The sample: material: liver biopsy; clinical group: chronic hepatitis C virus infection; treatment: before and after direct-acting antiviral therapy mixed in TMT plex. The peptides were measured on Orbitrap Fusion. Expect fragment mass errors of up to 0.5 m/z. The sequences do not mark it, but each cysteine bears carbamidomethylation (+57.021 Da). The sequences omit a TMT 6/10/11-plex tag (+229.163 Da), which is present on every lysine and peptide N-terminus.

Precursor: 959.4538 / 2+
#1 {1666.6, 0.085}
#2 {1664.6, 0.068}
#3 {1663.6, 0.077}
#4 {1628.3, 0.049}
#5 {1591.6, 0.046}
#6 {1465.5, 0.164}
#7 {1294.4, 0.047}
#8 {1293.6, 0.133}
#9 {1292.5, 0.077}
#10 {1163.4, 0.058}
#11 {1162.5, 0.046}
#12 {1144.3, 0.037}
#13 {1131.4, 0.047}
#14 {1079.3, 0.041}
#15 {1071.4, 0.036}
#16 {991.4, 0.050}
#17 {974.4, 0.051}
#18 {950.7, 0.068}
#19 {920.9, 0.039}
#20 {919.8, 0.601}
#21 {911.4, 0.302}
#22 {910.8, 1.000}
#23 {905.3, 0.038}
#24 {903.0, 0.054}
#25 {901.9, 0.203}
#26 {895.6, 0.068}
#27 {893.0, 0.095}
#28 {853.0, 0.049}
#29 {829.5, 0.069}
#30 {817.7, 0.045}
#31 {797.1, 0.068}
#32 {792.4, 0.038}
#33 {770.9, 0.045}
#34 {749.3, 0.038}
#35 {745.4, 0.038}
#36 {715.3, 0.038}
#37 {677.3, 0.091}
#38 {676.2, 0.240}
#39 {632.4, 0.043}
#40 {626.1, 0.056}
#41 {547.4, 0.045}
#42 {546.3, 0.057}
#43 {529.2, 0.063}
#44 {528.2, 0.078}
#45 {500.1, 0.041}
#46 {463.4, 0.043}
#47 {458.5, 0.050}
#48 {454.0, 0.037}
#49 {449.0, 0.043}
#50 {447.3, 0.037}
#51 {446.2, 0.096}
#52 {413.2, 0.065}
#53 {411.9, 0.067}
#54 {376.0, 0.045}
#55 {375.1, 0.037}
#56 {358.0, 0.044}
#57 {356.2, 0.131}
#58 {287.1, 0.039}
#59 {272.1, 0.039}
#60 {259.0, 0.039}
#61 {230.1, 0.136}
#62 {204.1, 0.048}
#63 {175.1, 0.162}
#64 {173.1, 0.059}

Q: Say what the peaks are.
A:
910.8 → precursor-98^2+
676.2 → y6
175.1 → y1
356.2 → b2-98
446.2 → y4
677.3 → y6 iso1
528.2 → b4-98
1292.5 → y12
829.5 → b7-98
413.2 → b3-98
626.1 → b4
974.4 → y9-17
991.4 → y9
287.1 → b1
454.0 → b2
447.3 → y4 iso1
1144.3 → b10-98
375.1 → y3

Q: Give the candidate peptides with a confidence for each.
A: GS(ph)GDTSISIDTEASIR (prob. 98%)

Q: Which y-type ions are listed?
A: y1, y3, y4, y6, y9 and y12.